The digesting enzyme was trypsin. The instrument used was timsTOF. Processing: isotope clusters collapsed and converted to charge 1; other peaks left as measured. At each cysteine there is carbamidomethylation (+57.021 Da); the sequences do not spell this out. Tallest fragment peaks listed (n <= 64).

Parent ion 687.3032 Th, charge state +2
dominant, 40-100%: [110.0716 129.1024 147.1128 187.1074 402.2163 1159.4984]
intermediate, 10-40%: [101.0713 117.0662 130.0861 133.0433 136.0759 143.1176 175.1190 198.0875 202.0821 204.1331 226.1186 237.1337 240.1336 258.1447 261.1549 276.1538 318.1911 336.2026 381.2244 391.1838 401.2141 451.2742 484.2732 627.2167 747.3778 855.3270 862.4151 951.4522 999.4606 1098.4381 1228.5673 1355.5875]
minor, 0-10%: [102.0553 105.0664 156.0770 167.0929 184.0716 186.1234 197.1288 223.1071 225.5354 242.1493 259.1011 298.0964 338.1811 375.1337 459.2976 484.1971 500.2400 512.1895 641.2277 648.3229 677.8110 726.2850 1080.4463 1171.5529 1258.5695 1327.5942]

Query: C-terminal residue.
K, that is, lysine.

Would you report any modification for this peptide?
Nope.

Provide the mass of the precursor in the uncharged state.
Computed: 1372.592 Da. Method: (m/z − 1.00728) × 2.

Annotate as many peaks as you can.
147.11 -> y1; 276.15 -> y2; 391.18 -> y3; 648.32 -> y5; 747.38 -> y6; 862.42 -> y7; 999.46 -> y8; 500.24 -> y8^2; 1159.50 -> y9; 1258.57 -> y10; 375.13 -> b3; 512.19 -> b4; 627.22 -> b5; 726.29 -> b6; 855.33 -> b7; 1098.44 -> b9; 129.10 -> y1-H2O; 130.09 -> y1-NH3; 258.14 -> y2-H2O; 1080.45 -> b9-H2O; 187.11 -> a2; 484.20 -> a4; 298.10 -> internal-CH; 102.06 -> immonium E; 110.07 -> immonium H; 133.04 -> immonium C(cam)

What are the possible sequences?
DVCHDVEKDEK
ID confidence: 0.99

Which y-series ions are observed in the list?
y1, y2, y3, y5, y6, y7, y8, y9 and y10.

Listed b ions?
b3, b4, b5, b6, b7 and b9.

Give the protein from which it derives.
Probable ATP-dependent RNA helicase DDX5 (Ddx5, Q61656), residues 318 to 328.